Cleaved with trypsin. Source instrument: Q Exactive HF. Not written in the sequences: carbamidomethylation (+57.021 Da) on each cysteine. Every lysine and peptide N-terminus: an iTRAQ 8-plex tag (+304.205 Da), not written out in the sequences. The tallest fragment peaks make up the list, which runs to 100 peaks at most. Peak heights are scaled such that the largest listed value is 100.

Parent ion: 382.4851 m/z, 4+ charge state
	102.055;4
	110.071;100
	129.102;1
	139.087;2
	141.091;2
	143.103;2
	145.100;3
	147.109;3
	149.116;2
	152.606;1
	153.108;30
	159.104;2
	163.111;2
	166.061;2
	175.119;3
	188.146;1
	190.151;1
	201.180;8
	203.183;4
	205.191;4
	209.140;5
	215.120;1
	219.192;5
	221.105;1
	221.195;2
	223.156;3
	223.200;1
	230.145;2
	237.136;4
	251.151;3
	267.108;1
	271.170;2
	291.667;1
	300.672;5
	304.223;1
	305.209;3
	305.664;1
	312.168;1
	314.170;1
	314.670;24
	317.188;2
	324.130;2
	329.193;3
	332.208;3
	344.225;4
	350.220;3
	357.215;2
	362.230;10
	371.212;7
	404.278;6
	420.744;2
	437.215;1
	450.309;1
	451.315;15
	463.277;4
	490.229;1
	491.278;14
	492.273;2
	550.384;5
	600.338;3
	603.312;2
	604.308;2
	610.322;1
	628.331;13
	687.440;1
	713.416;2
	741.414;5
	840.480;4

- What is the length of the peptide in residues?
  Residue count: 8.

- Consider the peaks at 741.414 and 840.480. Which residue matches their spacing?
  Peak-to-peak difference 99.066; matches valine (V), residue mass 99.068.

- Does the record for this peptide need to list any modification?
  No reportable modification.

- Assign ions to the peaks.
  y1 = 451.315; y2 = 550.384; y3 = 687.440; y3²⁺ = 344.225; b1 = 362.230; b2 = 491.278; b3 = 628.331; b3²⁺ = 314.670; b4 = 741.414; b4²⁺ = 371.212; b5 = 840.480; b5²⁺ = 420.744; b3-H2O = 610.322; b3-H2O²⁺ = 305.664; a2 = 463.277; a3 = 600.338; a4 = 713.416; HL-CO internal = 223.156; HL internal = 251.151; EH internal = 267.108; immonium E = 102.055; immonium H = 110.071; cleaved tag = 305.209

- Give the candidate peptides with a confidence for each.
  GEHLVHVK
Estimated confidence: high, 99%

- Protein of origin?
  Filamin A (FLNA, A0A452E7C9), residues 2017 to 2024 (other genes whose proteins hold it: 1).

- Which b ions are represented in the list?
  b1, b2, b3, b4 and b5.

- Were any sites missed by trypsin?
  None present.

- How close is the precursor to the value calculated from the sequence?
  Compared with the calculated m/z (382.4870), the error amounts to -5.0 ppm.